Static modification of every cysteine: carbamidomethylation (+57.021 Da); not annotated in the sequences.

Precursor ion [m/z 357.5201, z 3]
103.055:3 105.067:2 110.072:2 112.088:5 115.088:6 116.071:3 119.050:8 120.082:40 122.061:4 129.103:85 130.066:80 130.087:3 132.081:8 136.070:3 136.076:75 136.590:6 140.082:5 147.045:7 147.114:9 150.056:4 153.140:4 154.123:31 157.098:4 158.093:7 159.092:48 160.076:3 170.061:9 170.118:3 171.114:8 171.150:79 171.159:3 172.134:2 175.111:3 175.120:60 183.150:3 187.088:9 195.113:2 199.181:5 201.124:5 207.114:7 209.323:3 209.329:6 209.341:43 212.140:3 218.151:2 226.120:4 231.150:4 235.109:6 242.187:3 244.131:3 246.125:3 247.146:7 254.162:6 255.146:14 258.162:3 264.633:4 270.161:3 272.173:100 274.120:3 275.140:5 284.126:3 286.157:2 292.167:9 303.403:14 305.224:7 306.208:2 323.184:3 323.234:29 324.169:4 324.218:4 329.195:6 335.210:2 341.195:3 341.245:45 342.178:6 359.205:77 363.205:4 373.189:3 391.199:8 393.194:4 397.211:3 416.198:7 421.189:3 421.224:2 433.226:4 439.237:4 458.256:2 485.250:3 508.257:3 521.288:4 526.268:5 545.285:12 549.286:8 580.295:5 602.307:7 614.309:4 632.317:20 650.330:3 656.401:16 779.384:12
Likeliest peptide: YKFSWSPR
Confidence: 99%
Molecular formula: C52H71N13O12; Cleavages seen: 6 of 7; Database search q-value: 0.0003; Order not fixed by the main ion series: Y1-K2
Fragment annotation: 112.088 is imm(R-NH3); 120.082 is imm(F); 136.076 is imm(Y); 136.590 is y2++; 158.093 is y1-NH3; 159.092 is imm(W); 175.120 is y1; 207.114 is int FS-CO; 235.109 is int FS; 246.125 is int SW-CO; 254.162 is y2-H2O; 255.146 is y2-NH3; 264.633 is y4-NH3++; 272.173 is y2; 274.120 is int SW; 275.140 is b2-NH3; 292.167 is b2; 341.195 is y3-H2O; 342.178 is y3-NH3; 359.205 is y3; 363.205 is int KFS; 421.189 is int FSW; 421.224 is b3-H2O; 439.237 is b3; 508.257 is b4-H2O; 526.268 is b4; 545.285 is y4; 549.286 is int KFSW; 614.309 is y5-H2O; 632.317 is y5; 779.384 is y6

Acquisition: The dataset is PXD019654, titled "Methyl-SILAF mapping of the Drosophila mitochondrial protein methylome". The sample material stems from Drosophila melanogaster. The peptides result from digestion with trypsin. The spectra were recorded with HCD fragmentation.